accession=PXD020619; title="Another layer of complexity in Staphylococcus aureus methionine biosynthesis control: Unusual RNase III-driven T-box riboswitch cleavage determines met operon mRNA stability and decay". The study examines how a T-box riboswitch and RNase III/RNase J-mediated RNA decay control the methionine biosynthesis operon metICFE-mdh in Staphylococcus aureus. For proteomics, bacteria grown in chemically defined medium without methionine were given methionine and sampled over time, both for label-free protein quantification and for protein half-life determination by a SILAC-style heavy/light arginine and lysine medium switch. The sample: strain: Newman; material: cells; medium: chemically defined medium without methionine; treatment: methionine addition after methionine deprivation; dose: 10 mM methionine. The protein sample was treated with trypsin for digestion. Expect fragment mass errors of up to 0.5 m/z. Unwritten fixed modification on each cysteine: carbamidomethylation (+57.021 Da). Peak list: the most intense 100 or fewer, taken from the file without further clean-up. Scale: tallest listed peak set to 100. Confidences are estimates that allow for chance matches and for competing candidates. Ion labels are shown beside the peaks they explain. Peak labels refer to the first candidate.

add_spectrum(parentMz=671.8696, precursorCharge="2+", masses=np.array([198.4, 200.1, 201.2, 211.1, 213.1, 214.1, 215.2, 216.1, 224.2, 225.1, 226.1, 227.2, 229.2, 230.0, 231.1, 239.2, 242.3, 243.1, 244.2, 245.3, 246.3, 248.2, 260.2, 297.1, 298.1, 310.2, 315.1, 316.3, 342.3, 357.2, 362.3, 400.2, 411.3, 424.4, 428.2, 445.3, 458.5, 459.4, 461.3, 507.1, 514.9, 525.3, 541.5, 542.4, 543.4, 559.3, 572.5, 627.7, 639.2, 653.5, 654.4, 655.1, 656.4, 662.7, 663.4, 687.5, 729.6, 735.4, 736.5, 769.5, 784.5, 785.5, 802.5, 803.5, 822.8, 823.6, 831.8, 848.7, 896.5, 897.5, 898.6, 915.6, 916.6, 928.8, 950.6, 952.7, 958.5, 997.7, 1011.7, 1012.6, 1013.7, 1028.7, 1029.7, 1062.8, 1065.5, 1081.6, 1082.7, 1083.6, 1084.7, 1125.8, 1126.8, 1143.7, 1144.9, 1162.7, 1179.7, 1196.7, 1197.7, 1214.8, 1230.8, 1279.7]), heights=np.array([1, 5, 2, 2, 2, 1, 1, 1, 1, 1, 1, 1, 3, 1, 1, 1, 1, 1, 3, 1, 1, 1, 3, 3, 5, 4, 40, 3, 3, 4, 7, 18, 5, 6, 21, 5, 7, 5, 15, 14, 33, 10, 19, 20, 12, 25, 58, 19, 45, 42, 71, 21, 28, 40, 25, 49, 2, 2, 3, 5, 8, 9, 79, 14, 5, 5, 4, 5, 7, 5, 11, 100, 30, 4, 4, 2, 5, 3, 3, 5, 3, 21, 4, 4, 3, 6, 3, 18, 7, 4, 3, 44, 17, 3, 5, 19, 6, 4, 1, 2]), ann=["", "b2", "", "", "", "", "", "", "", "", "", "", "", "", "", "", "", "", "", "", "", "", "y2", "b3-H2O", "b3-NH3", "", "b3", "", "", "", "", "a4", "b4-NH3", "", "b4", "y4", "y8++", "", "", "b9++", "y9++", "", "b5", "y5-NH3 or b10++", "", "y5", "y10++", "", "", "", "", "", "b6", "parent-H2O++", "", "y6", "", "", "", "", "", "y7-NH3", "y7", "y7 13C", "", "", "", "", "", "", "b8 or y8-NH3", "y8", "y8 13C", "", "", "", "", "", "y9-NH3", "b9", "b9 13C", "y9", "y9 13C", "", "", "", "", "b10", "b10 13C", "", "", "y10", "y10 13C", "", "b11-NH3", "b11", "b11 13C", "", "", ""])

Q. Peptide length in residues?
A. The peptide has 12 residues.

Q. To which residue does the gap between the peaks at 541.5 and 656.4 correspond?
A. The two peaks differ by 114.9; this matches aspartate (D), residue mass 115.0.

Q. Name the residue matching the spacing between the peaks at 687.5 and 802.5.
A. gap=115.0; residue=aspartate (D); residue mass=115.0

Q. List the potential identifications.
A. AQDIIDKNNALK
Confidence: high, 99%
Lower-ranked matches: none in contention

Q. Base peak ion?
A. That's y8 at m/z 915.6, in other words the last 8 residues (IDKNNALK), charge 1+.

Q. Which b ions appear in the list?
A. b2, b3, b4, b5, b6, b9, b10 and b11.

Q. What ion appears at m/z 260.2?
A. mz=260.2; ion=y2; description=the last 2 residues (LK), charge 1+